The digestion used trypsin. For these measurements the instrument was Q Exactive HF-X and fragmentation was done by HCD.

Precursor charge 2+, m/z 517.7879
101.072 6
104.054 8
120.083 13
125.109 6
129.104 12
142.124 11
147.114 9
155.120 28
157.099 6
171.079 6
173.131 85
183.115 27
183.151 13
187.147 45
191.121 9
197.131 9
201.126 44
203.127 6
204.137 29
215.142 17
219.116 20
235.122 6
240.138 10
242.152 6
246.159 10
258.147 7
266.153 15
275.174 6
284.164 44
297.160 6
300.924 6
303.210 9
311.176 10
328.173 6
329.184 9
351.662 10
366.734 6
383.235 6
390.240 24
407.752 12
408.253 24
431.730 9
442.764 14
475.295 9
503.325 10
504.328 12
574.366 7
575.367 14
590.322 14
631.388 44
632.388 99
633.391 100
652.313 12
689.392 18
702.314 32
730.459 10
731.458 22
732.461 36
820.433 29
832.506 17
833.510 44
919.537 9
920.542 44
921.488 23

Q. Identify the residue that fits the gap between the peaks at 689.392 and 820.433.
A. Peak-to-peak difference 131.041; matches methionine (M), residue mass 131.040.

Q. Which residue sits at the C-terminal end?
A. K, lysine.

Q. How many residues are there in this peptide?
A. Residues: 9.

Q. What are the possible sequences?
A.
1. ITMVDSLQK, almost certain

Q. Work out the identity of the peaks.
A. 147.114 -> y1; 275.174 -> y2; 475.295 -> y4; 590.322 -> y5; 689.392 -> y6; 820.433 -> y7; 921.488 -> y8; 215.142 -> b2; 129.104 -> y1-H2O; 258.147 -> y2-NH3; 197.131 -> b2-H2O; 328.173 -> b3-H2O; 187.147 -> a2; 101.072 -> Q immonium; 104.054 -> M immonium
Probably co-isolated: LSTVGAISVGK (2+, m/z 516.32): 201.126 -> b2; 204.137 -> y2; 390.240 -> y4; 503.325 -> y5; 574.366 -> y6; 631.388 -> y7; 730.459 -> y8